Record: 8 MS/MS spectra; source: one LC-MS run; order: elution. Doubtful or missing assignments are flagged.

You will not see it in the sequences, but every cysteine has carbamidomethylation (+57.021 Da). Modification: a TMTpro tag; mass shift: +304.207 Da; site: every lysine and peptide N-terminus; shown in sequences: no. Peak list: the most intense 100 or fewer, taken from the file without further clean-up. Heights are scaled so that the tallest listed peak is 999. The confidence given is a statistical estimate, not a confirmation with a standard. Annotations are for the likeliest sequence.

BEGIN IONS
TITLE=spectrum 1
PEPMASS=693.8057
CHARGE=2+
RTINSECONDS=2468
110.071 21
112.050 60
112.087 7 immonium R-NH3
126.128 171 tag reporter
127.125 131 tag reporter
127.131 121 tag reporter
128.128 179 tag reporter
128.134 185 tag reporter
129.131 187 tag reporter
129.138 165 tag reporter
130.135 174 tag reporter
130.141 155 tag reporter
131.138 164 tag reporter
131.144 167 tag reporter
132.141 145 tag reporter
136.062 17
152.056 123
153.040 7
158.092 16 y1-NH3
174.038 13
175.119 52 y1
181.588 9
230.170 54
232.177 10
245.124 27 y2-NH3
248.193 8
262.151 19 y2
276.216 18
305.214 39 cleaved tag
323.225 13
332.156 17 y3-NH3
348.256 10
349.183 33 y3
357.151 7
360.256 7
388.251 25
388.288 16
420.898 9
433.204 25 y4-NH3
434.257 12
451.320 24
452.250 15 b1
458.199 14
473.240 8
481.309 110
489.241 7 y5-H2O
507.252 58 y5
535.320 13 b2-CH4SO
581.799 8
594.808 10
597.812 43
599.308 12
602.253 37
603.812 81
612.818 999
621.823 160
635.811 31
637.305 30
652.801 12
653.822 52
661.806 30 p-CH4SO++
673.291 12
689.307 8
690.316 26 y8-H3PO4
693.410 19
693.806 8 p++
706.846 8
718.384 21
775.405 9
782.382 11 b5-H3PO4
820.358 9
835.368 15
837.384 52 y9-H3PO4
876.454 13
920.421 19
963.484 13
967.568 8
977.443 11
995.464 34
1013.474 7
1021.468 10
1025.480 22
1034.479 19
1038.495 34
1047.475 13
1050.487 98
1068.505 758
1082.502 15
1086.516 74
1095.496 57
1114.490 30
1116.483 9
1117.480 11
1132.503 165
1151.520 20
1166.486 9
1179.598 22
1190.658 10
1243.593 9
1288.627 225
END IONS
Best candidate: M(+15.99)FGGS(+79.97)GTSSR (strong)
Theoretical neutral mass: 1385.5971 Da
Error: -0.2 ppm
Share of listed intensity explained: 38%
Protein's organism: Mus musculus
Neutral mass: 1385.597 Da
Residues whose order the peaks leave open: F2-S5, G6-T7

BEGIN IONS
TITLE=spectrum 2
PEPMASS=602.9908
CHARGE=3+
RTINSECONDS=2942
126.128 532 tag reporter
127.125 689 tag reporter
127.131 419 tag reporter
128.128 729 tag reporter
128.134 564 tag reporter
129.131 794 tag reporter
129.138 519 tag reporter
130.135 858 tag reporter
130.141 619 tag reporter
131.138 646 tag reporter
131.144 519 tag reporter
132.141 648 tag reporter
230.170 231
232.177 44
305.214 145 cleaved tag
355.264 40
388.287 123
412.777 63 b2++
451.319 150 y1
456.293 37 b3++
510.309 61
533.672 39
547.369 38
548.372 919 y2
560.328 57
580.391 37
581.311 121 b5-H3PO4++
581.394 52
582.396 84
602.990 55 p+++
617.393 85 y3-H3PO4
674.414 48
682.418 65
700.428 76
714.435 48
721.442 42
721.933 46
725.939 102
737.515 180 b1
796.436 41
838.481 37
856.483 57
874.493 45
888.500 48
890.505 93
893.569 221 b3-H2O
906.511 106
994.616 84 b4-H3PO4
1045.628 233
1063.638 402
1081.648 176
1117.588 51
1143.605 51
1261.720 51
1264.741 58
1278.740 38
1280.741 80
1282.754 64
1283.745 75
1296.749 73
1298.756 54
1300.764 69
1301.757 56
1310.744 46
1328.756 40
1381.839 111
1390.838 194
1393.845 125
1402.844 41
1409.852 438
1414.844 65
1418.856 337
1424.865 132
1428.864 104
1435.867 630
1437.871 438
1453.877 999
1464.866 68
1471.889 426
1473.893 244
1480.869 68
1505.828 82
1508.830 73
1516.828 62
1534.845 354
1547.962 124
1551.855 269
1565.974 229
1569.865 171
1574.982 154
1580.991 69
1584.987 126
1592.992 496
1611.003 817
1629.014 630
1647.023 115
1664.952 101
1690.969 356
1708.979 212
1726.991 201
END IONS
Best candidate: KSST(+79.97)S(+79.97)PK (moderate) or KSS(+79.97)TS(+79.97)PK (very weak)
Same sequence; the site is what is uncertain.
Neutral mass: 1805.951 Da

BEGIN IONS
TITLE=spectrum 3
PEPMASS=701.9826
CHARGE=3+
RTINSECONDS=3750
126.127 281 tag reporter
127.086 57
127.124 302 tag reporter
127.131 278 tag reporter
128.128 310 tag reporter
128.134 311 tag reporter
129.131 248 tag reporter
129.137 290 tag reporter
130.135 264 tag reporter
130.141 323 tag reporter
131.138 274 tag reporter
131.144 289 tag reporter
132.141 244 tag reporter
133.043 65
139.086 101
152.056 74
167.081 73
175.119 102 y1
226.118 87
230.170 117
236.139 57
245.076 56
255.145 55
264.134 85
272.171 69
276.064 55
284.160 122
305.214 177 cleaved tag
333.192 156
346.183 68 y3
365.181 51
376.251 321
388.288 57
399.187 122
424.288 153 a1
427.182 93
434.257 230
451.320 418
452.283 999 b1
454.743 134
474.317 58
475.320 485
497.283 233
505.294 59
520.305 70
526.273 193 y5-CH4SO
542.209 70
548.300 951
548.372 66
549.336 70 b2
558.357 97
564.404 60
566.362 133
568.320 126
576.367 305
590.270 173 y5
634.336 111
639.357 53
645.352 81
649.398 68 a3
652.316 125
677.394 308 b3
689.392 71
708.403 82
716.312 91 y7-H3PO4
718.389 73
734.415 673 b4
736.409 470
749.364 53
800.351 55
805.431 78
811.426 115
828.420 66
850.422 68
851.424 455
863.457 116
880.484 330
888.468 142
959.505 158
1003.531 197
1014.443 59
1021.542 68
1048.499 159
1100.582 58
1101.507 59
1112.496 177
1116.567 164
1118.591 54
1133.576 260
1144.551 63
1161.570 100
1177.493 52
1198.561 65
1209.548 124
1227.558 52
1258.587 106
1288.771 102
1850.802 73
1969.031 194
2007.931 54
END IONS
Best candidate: FPQGPPSQM(+15.99)GS(+79.97)PM(+15.99)GNR (strong)
Theoretical neutral mass: 2102.9240 Da
Error: +1.0 ppm
Share of listed intensity explained: 39%
Protein's organism: Mus musculus
Neutral mass: 2102.926 Da
Residues whose order the peaks leave open: P5-S11, P12-M13, G14-N15

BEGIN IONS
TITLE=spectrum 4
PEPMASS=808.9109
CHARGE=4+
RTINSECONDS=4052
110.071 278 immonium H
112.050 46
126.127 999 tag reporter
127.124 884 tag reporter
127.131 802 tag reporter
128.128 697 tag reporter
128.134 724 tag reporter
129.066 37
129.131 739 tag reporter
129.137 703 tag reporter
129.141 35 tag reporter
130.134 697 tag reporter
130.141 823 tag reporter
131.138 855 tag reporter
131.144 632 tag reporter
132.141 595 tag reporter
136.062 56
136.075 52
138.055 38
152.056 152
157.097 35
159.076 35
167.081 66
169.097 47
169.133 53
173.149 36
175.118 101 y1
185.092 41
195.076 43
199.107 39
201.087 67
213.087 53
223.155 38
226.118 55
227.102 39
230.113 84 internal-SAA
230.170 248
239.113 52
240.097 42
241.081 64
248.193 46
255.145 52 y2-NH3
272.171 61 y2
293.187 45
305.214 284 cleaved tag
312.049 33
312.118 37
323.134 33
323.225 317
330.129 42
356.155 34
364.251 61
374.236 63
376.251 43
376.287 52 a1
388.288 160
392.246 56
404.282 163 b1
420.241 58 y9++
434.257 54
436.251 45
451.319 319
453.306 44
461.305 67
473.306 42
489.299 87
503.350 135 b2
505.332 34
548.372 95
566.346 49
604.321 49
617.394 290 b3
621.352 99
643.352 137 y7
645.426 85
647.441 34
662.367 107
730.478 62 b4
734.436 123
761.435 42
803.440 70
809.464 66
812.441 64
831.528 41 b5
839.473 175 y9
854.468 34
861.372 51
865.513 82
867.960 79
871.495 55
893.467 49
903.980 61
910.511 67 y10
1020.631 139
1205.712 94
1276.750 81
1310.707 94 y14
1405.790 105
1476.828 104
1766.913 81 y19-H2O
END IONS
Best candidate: VVNITS(+79.97)PTHDGSSRSPTTTAPVSAAAAPR (moderate) or VVNITSPTHDGSSRS(+79.97)PTTTAPVSAAAAPR (very weak)
Same sequence; the site is what is uncertain.
Neutral mass: 3231.614 Da

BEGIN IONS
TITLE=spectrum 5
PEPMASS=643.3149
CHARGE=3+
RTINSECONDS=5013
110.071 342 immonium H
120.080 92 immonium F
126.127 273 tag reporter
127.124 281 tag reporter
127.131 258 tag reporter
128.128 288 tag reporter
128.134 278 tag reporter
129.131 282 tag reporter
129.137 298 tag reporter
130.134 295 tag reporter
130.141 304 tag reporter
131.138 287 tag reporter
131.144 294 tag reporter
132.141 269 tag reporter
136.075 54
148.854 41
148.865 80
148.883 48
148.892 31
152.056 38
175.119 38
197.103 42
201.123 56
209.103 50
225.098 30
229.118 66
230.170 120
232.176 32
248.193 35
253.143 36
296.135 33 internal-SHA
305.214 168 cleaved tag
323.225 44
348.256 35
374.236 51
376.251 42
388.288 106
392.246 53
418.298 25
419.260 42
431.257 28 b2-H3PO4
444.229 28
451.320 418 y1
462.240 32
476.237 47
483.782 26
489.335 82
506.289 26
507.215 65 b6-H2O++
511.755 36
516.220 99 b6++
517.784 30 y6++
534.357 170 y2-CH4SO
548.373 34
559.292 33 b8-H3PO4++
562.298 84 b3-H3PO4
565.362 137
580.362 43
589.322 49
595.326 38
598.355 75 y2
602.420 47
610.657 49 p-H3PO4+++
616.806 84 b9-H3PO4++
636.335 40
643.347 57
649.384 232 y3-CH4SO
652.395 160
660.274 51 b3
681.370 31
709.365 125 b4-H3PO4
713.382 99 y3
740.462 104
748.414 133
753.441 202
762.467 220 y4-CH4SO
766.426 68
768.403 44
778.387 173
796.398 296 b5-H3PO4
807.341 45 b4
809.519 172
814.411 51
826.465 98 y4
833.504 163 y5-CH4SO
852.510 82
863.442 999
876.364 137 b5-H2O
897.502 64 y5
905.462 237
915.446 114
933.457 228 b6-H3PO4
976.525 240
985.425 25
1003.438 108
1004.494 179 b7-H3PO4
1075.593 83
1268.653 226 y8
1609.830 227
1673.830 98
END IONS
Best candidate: S(+79.97)GMFSHALDM(+15.99)K (very strong)
Theoretical neutral mass: 1926.9230 Da
Error: -0.1 ppm
Share of listed intensity explained: 58%
Protein's organism: Mus musculus
Neutral mass: 1926.923 Da
Residues whose order the peaks leave open: S1-M3
Further peaks fit a co-eluting peptide: SGGELDIVVTSNK, charge 3, m/z 643.04; its peaks: 506.29 b3 | 565.36 y2 | 652.40 y3 | 748.41 b5 | 753.44 y4 | 852.51 y5 | 863.44 b6 | 976.53 b7 | 1075.59 b8

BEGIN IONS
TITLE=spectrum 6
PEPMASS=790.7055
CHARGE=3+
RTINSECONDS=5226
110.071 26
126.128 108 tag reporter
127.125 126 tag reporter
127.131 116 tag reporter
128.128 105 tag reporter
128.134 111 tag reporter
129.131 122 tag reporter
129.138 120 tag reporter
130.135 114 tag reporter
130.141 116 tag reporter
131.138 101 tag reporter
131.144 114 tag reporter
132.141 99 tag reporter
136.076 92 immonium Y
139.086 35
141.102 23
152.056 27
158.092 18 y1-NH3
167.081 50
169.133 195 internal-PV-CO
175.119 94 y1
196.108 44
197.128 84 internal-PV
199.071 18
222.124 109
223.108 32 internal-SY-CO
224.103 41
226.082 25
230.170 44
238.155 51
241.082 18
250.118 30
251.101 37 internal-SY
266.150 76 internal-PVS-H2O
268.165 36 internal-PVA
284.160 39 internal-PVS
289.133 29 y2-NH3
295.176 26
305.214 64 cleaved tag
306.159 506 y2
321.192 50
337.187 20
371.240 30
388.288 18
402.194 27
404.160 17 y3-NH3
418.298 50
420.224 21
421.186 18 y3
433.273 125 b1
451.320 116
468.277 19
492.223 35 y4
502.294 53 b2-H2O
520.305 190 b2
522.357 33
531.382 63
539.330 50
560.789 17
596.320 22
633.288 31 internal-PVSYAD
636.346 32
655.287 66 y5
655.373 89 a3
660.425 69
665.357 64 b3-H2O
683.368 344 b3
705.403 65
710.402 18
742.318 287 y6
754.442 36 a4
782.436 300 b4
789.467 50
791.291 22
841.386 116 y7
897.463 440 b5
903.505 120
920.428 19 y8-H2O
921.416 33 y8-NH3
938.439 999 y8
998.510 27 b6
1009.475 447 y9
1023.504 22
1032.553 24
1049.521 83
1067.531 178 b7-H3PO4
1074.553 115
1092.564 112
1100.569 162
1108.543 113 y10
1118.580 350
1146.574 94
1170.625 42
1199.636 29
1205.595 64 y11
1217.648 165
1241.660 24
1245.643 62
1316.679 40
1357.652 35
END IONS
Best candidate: QSYVDTS(+79.97)PVAPVSYADMR (very strong)
Theoretical neutral mass: 2369.0935 Da
Error: +0.5 ppm
Share of listed intensity explained: 70%
Protein's organism: Mus musculus
Neutral mass: 2369.095 Da
Residues whose order the peaks leave open: none

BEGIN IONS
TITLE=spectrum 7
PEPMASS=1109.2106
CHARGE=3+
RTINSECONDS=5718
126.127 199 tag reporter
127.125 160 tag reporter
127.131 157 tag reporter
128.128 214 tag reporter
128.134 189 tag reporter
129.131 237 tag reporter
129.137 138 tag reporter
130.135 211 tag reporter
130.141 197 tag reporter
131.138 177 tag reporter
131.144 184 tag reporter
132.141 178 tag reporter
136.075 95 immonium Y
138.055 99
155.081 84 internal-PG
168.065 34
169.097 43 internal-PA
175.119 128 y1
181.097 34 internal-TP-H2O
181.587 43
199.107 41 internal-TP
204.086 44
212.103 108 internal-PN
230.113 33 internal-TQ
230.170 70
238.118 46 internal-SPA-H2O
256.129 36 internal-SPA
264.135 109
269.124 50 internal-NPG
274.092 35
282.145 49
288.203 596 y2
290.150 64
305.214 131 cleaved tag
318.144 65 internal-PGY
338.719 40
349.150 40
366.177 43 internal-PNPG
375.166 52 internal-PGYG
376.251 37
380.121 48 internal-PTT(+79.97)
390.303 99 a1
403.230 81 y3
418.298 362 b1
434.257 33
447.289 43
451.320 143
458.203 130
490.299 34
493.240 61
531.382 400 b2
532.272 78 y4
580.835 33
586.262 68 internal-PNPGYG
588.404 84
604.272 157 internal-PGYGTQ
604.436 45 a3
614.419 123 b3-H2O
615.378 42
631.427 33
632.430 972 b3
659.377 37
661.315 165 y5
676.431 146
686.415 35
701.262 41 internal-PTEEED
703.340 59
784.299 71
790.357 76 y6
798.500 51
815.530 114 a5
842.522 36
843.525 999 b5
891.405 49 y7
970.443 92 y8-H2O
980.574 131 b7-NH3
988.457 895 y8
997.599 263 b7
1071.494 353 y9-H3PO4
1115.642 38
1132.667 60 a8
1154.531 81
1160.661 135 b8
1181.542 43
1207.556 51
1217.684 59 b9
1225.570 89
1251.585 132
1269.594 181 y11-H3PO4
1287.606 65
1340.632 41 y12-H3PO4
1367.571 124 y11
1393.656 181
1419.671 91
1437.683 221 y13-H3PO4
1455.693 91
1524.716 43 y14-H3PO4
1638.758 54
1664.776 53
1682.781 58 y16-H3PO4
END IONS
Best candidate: LLTPNPGYGTQVGTSPAPTT(+79.97)PTEEEDLR (very strong)
Theoretical neutral mass: 3324.6087 Da
Error: +0.4 ppm
Share of listed intensity explained: 79%
Protein's organism: Mus musculus
Neutral mass: 3324.610 Da
Residues whose order the peaks leave open: P4-N5, P6-G7, T10-A17, P18-T20

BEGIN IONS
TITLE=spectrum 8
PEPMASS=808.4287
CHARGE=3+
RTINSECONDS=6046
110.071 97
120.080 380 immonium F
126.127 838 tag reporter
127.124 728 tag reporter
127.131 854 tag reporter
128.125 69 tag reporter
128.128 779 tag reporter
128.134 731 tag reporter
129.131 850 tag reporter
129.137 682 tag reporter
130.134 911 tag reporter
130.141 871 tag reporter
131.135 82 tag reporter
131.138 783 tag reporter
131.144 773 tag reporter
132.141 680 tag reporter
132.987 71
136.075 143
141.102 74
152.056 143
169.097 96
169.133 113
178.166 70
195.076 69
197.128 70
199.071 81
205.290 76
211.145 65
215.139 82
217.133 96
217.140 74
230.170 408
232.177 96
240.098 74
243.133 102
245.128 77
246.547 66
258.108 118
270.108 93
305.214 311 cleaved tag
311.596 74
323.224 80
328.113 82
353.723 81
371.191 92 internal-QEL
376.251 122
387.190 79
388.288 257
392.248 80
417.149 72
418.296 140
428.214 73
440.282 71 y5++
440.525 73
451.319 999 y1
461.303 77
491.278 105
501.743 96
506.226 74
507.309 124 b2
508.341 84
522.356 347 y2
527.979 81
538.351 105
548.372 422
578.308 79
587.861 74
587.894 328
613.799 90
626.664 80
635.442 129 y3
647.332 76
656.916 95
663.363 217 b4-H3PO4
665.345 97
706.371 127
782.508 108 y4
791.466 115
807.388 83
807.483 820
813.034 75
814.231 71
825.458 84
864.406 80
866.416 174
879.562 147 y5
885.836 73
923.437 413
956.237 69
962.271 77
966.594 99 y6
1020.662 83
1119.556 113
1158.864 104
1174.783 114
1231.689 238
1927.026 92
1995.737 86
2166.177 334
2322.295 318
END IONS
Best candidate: TTSS(+79.97)PTQELQSPFLAK (moderate) or TTS(+79.97)SPTQELQSPFLAK (very weak)
Same sequence; the site is what is uncertain.
Neutral mass: 2422.264 Da

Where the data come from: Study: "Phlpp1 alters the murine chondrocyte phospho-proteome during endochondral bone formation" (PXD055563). The biological source of the sample is Mus musculus. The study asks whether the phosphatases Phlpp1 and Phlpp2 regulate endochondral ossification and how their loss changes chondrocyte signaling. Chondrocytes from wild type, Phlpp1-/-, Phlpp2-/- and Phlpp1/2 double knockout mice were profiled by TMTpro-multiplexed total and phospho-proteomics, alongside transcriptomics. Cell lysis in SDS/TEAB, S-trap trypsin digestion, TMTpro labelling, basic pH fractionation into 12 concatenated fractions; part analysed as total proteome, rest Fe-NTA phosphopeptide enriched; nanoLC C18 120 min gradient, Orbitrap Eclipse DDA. Sample details: material: chondrocytes; extract: phosphopeptide enriched (Fe-NTA); fraction: 02. Enzymatic digestion was performed using trypsin.